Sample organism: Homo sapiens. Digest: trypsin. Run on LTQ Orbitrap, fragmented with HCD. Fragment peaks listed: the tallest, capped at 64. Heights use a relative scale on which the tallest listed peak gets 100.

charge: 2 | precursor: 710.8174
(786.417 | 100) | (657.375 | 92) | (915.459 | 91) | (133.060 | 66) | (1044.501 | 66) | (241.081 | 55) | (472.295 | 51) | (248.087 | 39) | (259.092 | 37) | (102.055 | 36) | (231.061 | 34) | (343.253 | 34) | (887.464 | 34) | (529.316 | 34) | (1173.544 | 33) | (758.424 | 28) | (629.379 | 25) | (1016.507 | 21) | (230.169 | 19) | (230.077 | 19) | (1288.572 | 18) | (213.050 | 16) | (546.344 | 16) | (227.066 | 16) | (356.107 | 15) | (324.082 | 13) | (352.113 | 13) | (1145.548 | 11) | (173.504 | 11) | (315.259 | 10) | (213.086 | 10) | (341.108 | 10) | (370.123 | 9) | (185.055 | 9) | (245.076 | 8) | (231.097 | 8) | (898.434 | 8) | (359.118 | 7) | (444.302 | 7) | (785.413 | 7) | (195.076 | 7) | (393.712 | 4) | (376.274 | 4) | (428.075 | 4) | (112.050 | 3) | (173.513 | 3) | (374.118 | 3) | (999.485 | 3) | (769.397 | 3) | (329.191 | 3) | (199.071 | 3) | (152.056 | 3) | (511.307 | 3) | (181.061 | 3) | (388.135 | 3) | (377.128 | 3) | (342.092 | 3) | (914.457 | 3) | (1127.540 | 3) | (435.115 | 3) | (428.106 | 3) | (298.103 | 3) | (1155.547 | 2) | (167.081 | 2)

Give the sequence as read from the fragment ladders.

Precursor m/z 710.8174, charge 2+, neutral mass 1419.620 Da.

y-ion ladder, read starting at the C-terminus, from H2O plus a proton (19.018):
y1 133.060: +114.042 = N
y2 248.087: +115.027 = D
y3 377.128: +129.041 = E
Remaining mass between the last y ion and MH+: 1043.50 = an open gap

b series from the N-terminal end, starting value H+ (1.007):
b1 343.253: +342.246 = L/I with the terminal +229.16
b2 472.295: +129.042 = E
b3 529.316: +57.021 = G
b4 657.375: +128.059 = Q
b5 786.417: +129.042 = E
b6 915.459: +129.042 = E
b7 1044.501: +129.042 = E
b8 1173.544: +129.043 = E
b9 1288.572: +115.028 = D
Interval from the last b ion to the full peptide (MH+ less H2O): 114.04 = N

The spectrum is assigned to [TMT6plex]-LEGQEEEEDN, calculated mass 1419.620 Da. The mass differences alone cannot distinguish L from I.

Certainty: 0.99
Interpreted peaks:
133.060,y1
248.087,y2
377.128,y3
343.253,b1
472.295,b2
529.316,b3
657.375,b4
786.417,b5
915.459,b6
1044.501,b7
1173.544,b8
1288.572,b9
230.077,y2-H2O
231.061,y2-NH3
359.118,y3-H2O
511.307,b3-H2O
769.397,b5-NH3
898.434,b6-NH3
315.259,a1
444.302,a2
629.379,a4
758.424,a5
887.464,a6
1016.507,a7
1145.548,a8
227.066,internal ED-H2O
231.097,internal EE-CO
241.081,internal EE-H2O
245.076,internal ED
259.092,internal EE
356.107,internal EED-H2O
370.123,internal EEE-H2O
374.118,internal EED
388.135,internal EEE
102.055,E immonium
230.169,cleaved tag